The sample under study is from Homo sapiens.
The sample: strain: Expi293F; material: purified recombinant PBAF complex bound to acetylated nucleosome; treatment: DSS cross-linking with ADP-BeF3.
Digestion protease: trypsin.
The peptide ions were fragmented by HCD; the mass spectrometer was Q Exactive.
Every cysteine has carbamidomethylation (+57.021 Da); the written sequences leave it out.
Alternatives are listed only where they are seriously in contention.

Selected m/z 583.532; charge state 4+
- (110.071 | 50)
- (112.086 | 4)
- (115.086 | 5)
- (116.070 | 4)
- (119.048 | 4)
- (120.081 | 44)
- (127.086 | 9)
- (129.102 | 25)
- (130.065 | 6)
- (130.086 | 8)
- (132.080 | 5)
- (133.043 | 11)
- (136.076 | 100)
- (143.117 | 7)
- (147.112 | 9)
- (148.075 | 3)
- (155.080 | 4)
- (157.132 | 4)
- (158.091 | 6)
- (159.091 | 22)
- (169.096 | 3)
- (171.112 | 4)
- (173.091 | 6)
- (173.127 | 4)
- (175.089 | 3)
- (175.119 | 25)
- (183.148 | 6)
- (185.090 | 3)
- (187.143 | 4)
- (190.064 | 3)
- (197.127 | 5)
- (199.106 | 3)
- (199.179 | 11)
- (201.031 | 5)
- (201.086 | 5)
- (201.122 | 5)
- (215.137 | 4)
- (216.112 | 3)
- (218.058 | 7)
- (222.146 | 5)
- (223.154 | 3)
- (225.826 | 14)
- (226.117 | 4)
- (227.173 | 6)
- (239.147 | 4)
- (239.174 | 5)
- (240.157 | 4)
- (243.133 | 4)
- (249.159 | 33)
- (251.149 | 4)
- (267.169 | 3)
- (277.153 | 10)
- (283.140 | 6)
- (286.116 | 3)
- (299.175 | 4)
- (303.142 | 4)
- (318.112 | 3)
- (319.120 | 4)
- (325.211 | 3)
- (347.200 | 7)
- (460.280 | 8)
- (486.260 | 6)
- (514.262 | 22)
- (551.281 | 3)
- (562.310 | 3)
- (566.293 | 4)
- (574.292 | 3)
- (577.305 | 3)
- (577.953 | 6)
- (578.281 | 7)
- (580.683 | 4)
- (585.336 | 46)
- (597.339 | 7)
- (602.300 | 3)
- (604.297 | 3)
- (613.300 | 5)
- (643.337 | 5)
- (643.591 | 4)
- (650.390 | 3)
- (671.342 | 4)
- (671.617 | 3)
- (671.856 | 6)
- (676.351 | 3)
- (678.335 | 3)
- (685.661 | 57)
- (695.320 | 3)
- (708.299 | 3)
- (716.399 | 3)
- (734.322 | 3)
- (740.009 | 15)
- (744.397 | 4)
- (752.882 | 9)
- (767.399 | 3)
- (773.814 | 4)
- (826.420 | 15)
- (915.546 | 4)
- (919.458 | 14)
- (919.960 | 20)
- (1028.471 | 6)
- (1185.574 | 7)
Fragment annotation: 136.076 immonium Y, 685.661 y(16)^3+, 110.071 immonium H, 120.081 immonium F, 249.159 a(2), 175.119 y(1), 159.091 immonium W, 919.960 y(14)^2+ isotope, 826.420 y(13)^2+, 740.009 y(17)^3+, 919.458 y(14)^2+, 133.043 immonium C(cam), 277.153 b(2), 752.882 y(12)^2+, 460.280 y(4), 218.058 int GC, 347.200 y(3), 1185.574 y(10), 597.339 y(5), 173.091 int AT, 1028.471 b(16)^2+, 158.091 y(1)-17, 613.300 y(14)^3+, 155.080 int AT-18, 112.086 immonium R-17, 251.149 int HL, 744.397 y(6), 671.342 y(11)^2+, 299.175 y(5)^2+, 223.154 int HL-28, 190.064 int GC-28, 551.281 y(13)^3+
Peptide call: LYGCWFYRPNETFHLATR
Assignment confidence: very strong
Molecular formula: C109H151N29O27S
Theoretical neutral mass: 2330.1055 Da
Share of listed intensity explained: 57%
Bonds covered: 13 of 17
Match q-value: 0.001
Source protein: Protein polybromo-1 (PBRM1, Q86U86)
Location: 993-1010
Measured neutral mass: 2330.099 Da